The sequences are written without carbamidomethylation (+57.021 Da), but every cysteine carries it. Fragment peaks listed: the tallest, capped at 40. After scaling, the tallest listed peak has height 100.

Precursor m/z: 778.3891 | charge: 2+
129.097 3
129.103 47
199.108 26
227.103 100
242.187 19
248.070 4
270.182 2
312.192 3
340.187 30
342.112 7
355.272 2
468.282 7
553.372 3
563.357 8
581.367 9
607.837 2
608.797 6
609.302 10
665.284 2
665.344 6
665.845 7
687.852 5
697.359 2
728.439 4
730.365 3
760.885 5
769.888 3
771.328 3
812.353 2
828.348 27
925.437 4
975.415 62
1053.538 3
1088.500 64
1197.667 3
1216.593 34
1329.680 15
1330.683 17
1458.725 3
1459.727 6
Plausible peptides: {"PEIKLFGRWSCY": "high, 99%"}
Elemental formula: C73H106N18O18S
Precursor error: -1.1 ppm
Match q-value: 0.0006
Precursor neutral mass: 1554.764 Da
Order not shown by the fragments: R8-S10
Peak annotations: 227.103 (b2+); 1088.500 (y8+); 975.415 (y7+); 1216.593 (y9+); 340.187 (b3+); 828.348 (y6+); 199.108 (a2+); 242.187 (IK internal); 1330.683 (y10+ 13C); 1329.680 (y10+); 581.367 (b5+); 563.357 (b5-H2O+); 665.845 (y10++ 13C); 468.282 (b4+); 342.112 (y2+); 665.344 (y10++); 608.797 (y9++); 687.852 (b11++); 248.070 (SC internal); 728.439 (b6+); 771.328 (y5+); 553.372 (a5+); 1458.725 (y11+); 312.192 (a3+); 355.272 (IKL internal); 607.837 (b10++)

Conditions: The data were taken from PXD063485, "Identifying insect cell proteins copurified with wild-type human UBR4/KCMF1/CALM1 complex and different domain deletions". The sample under study is from Trichoplusia ni. The digesting enzyme was Asp-N. Fragmentation by HCD; spectra measured on Orbitrap Exploris 480.